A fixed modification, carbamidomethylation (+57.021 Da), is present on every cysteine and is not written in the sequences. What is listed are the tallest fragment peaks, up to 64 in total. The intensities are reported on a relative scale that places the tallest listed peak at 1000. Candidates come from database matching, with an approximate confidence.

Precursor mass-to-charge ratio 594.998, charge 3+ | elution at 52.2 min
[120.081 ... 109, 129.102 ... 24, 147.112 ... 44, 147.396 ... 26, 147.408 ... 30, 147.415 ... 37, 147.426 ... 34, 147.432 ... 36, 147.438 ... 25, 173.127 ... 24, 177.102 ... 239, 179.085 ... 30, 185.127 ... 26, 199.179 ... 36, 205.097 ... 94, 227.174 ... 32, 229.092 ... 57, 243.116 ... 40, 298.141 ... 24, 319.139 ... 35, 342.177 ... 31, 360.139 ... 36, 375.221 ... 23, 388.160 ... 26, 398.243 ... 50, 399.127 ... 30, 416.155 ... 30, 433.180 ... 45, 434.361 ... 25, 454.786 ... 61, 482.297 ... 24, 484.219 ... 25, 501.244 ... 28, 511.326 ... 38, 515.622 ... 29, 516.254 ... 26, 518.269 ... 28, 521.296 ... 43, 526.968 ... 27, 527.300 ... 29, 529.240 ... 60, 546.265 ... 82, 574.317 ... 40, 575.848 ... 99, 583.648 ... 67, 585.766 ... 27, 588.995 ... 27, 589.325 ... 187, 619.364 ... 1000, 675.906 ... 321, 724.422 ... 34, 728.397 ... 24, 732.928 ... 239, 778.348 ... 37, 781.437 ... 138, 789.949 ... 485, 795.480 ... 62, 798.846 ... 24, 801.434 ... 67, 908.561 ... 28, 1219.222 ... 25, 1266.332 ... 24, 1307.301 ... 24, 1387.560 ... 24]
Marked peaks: 147.11 -> y1 | 795.48 -> y7 | 398.24 -> y7²⁺ | 908.56 -> y8 | 454.79 -> y8²⁺ | 511.33 -> y9²⁺ | 575.85 -> y10²⁺ | 619.36 -> y11²⁺ | 675.91 -> y12²⁺ | 732.93 -> y13²⁺ | 789.95 -> y14²⁺ | 526.97 -> y14³⁺ | 205.10 -> b2 | 319.14 -> b3 | 433.18 -> b4 | 546.27 -> b5 | 129.10 -> y1-H2O | 781.44 -> y14-NH3²⁺ | 416.16 -> b4-NH3 | 529.24 -> b5-NH3 | 177.10 -> a2 | 518.27 -> a5 | 589.00 -> precursor-H2O³⁺ | 589.33 -> precursor-NH3³⁺ | 199.18 -> internal LL-CO | 227.17 -> internal LL | 229.09 -> internal NN | 342.18 -> internal NNI | 120.08 -> F immonium | 527.30 -> y14³⁺ iso1
Peptide call: GFNNISELLPRPLNAK (secure)
Mods: none
Calculated monoisotopic mass: 1781.9788 Da
Residues the ladder does not order: G1-F2, P10-A15

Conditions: Recorded for this sample: run type: standard. Peptides were fragmented with HCD. The peptides are synthetic standards.